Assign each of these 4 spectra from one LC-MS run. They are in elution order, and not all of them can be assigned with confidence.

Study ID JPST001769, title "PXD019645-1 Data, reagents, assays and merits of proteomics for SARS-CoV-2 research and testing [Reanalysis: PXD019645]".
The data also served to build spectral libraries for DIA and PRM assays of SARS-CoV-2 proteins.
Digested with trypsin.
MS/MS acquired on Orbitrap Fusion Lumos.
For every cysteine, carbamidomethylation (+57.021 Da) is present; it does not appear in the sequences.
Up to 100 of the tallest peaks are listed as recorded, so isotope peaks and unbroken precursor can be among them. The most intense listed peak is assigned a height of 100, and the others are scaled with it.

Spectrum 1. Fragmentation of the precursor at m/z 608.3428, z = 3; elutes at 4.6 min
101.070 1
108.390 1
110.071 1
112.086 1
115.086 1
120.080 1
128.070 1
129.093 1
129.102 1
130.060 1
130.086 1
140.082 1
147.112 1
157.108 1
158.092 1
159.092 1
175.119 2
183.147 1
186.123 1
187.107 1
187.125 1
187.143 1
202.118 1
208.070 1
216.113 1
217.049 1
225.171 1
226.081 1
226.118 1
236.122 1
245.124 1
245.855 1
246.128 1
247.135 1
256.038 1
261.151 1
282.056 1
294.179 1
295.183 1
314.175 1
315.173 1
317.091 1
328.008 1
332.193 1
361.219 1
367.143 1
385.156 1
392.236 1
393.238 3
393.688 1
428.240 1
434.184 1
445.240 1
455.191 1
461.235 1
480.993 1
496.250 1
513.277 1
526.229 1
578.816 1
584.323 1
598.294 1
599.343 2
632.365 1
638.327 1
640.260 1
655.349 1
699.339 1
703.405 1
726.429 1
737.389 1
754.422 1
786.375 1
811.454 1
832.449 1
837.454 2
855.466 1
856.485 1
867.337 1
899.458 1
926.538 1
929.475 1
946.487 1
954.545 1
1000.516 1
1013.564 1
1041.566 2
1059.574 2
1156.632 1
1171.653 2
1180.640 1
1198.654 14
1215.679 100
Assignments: -
Possible sequences: no reliable match
Measured neutral mass: 1822.007 Da

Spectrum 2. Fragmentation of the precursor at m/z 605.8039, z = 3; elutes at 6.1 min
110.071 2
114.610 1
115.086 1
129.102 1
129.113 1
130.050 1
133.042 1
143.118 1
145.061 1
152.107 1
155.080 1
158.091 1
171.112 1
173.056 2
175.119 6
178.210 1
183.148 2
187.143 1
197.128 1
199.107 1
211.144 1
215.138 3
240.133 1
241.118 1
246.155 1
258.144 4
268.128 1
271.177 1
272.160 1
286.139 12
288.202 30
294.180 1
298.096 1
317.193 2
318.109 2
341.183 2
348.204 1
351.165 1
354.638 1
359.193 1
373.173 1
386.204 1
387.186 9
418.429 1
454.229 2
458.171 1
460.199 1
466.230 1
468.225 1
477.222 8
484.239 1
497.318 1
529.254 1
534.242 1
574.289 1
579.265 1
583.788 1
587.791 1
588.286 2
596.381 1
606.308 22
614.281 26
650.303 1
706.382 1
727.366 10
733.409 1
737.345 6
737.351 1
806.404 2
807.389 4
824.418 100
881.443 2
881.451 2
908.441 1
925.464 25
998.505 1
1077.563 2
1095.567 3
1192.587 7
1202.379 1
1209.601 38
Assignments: -
Possible sequences: no reliable match
Measured neutral mass: 1814.390 Da

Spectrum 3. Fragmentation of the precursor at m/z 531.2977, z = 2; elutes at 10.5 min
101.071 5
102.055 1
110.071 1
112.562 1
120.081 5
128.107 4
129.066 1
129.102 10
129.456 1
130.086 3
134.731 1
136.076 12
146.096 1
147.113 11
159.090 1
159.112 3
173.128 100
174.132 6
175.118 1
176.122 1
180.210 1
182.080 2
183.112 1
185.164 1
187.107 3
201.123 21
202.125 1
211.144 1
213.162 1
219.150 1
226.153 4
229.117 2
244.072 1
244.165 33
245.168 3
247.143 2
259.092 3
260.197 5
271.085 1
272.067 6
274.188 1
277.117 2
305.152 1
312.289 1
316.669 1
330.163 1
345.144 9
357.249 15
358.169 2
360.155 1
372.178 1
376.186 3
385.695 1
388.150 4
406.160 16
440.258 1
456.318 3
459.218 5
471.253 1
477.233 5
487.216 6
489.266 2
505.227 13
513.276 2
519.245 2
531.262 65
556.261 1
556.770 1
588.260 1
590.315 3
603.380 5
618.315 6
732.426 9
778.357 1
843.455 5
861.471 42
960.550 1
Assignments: -
Possible sequences: none found
Measured neutral mass: 1060.581 Da

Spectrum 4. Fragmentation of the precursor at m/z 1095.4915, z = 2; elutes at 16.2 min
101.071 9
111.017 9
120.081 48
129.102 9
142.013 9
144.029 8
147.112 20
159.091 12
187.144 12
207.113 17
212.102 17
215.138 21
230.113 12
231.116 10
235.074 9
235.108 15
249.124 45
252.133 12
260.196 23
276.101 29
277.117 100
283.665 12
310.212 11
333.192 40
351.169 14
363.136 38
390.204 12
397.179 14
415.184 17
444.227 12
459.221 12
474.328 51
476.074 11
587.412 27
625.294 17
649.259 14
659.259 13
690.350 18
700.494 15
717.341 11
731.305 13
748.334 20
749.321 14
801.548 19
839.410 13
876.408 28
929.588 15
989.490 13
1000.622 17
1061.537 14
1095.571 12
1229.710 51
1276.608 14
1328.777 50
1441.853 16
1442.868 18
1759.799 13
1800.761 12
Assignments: -
Possible sequences: unassigned
Measured neutral mass: 2188.968 Da